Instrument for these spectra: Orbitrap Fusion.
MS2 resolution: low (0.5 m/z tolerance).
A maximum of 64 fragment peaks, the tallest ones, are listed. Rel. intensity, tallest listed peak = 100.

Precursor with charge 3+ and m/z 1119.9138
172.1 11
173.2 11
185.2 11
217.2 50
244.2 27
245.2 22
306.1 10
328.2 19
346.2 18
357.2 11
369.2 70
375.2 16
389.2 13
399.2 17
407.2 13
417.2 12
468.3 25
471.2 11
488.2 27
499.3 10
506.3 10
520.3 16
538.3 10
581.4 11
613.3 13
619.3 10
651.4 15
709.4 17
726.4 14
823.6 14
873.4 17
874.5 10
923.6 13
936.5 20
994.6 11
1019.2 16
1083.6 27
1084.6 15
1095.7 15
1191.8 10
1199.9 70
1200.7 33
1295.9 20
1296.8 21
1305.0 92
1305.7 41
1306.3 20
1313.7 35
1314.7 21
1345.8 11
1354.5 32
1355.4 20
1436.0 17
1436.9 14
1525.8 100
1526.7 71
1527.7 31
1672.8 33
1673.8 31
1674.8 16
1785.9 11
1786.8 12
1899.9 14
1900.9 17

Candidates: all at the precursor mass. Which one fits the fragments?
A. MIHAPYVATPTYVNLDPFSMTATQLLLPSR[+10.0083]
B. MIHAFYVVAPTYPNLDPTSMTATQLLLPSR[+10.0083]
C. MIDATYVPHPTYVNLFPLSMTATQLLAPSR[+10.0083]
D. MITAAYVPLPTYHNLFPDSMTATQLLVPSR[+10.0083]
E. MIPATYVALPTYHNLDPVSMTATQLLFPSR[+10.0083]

D fits best. The b and y ion matches total 7 for A, 4 for B, 4 for C, 22 for D and 8 for E.

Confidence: very strong
Peak assignments:
mz,ion
185.2,y1
369.2,y3
468.3,y4
581.4,y5
923.6,y8
994.6,y9
1095.7,y10
1313.7,y12
1525.8,y14
1672.8,y15
1785.9,y16
1899.9,y17
1019.2,y18++
1199.9,y21++
1305.0,y23++
1354.5,y24++
1436.0,y25++
346.2,b3
417.2,b4
488.2,b5
651.4,b6
328.2,b3-H2O
399.2,b4-H2O
217.2,a2
389.2,a4
1314.7,y12 isotope
1526.7,y14 isotope
1673.8,y15 isotope
1786.8,y16 isotope
1900.9,y17 isotope